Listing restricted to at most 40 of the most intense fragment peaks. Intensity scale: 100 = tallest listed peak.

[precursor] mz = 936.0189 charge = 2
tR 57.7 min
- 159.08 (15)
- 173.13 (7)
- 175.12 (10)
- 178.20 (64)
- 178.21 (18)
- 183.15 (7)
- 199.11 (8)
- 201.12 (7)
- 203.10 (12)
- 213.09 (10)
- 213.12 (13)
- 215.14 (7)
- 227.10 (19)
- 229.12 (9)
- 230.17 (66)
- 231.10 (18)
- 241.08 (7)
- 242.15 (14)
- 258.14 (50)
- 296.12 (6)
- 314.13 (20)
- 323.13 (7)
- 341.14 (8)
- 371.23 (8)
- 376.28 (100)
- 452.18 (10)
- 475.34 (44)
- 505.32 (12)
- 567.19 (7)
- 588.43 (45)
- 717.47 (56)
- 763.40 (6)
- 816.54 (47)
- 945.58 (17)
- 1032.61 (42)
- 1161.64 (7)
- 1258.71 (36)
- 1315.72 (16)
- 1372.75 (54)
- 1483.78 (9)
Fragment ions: 376.28 (y1); 475.34 (y2); 588.43 (y3); 717.47 (y4); 816.54 (y5); 945.58 (y6); 1032.61 (y7); 1258.71 (y9); 1315.72 (y10); 1372.75 (y11); 159.08 (b2); 258.14 (b3); 371.23 (b4); 1483.78 (y12-17); 199.11 (int(PE-28)); 201.12 (int(EV-28)); 227.10 (int(PE)); 229.12 (int(EV)); 242.15 (int(LQ)); 296.12 (int(PES-18)); 314.13 (int(PES)); 341.14 (int(GGPE)); 230.17 (cleaved tag)
Assignment: TGVLQGGPESEVEIVK(tmt) (99%)
Formula: C79[13C]4H140N19[15N]O28
Calculated monoisotopic mass: 1870.0250 Da
Explained intensity: 76%
Backbone bonds with an ion: 13 of 15
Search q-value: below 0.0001
Protein: Pyruvate kinase PKLR (Pklr, P53657)
Protein positions: 164-179
Observed mass: 1870.023 Da

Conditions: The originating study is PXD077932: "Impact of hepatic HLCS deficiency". The sample analysed here came from Mus musculus. Experimental condition: run type: fraction series; material: liver; genotype: Hlcs floxed; time: 24 h fasted; tmt mix: eGFP-injected control and iCre-injected Hlcs liver knockout; fraction: 24. The protease used was trypsin. The spectra come from Orbitrap Fusion Lumos, and fragmentation was by HCD.